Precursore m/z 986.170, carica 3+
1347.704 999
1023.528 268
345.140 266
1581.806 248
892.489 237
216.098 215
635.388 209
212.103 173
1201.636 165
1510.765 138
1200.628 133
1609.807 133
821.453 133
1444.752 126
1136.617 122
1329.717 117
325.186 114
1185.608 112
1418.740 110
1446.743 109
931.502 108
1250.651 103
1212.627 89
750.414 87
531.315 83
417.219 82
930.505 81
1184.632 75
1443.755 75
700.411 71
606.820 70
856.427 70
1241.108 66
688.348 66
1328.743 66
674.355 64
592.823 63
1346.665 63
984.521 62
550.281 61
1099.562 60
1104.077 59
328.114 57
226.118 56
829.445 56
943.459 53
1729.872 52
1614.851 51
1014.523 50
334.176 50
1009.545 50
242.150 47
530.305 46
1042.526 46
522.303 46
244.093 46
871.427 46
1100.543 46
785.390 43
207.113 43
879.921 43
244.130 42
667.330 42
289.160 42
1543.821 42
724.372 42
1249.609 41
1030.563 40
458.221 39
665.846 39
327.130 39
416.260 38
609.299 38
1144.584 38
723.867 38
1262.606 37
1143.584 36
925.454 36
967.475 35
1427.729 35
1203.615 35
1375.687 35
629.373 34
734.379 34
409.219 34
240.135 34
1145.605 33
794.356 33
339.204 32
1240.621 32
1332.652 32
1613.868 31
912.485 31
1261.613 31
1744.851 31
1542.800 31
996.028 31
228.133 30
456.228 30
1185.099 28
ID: AGKDREQASVGLYAYPNLMAADILAYR
Reliability: 0.99
Chemical formula: C131H206N36O40S
Calculated mass: 2955.4913 Da
Explained intensity: 56%
Cleavages seen: 18 of 26
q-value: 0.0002
Residues the ladder does not order: A1-Q7, A25-R27
Marked peaks: 212.103: internal-PN, 228.133: internal-NL, 240.135: b3-NH3, 244.130: internal-KD, 325.186: internal-PNL, 334.176: internal-GLY, 409.219: y3, 456.228: internal-PNLM, 522.303: y4, 550.281: b11++, 606.820: b12++, 635.388: y5, 665.846: y12-NH3++, 674.355: y12++, 688.348: b13++, 723.867: b14++, 724.372: b14++ iso1, 750.414: y6, 785.390: b7, 821.453: y7, 856.427: b8, 892.489: y8, 925.454: b9-H2O, 943.459: b9, 967.475: b18++, 1023.528: y9, 1042.526: b10, 1099.562: b11, 1136.617: y10, 1184.632: a12, 1212.627: b12, 1250.651: y11, 1329.717: y12-H2O, 1347.704: y12, 1375.687: b13, 1418.740: a14, 1446.743: b14, 1510.765: y13, 1581.806: y14, 1609.807: b15, 1744.851: y15

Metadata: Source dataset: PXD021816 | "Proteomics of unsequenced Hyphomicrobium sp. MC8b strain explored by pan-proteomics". This sample is of Hyphomicrobium sp. MC8b origin. Cell pellets lysed in LDS buffer with bead beating; short SDS-PAGE, single gel band in-gel trypsin digestion; nanoLC C18 90-min gradient on Q Exactive HF, Top20 data-dependent HCD, label-free quantification. The sample: strain: MC8b; material: cells; medium: mineral minimal medium; time: exponential phase; genome: PRJEB40967. The sample was digested using trypsin. Run on Q Exactive HF.